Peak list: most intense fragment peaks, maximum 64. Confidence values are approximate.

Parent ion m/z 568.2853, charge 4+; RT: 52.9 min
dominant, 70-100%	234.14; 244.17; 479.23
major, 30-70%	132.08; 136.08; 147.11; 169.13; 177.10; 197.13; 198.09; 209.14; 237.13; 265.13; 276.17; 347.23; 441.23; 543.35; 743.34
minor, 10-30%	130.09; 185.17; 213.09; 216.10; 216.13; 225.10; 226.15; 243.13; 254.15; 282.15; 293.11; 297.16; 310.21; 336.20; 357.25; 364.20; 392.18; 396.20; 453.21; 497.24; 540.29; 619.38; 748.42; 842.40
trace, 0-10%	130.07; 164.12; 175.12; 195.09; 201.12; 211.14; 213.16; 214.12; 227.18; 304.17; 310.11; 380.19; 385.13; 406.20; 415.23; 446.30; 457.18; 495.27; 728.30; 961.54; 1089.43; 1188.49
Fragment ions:
  130.09 y1-NH3
  147.11 y1
  177.10 a1
  216.13 y2-H2O
  234.14 y2
  254.15 internal-GVP
  276.17 a2
  304.17 b2
  310.11 internal-DGH
  310.21 internal-PVI
  336.20 internal-VHV
  347.23 y3
  441.23 b3
  446.30 y4
  457.18 internal-FDGH
  540.29 b4
  543.35 y5
  961.54 y9
Potential peptides:
1) [+57.0215]-FVHVPDTFDGHFDGVPVISK: 40%
Precursor neutral mass: 2269.112 Da

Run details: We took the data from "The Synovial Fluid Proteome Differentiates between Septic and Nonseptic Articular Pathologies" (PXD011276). Source species: Equus caballus. Sample details: material: synovial fluid; health: osteochondrosis; extract: ProteoMiner low-abundance protein enrichment, on-bead tryptic digest. The proteins had been digested by trypsin. The instrument used was Q Exactive.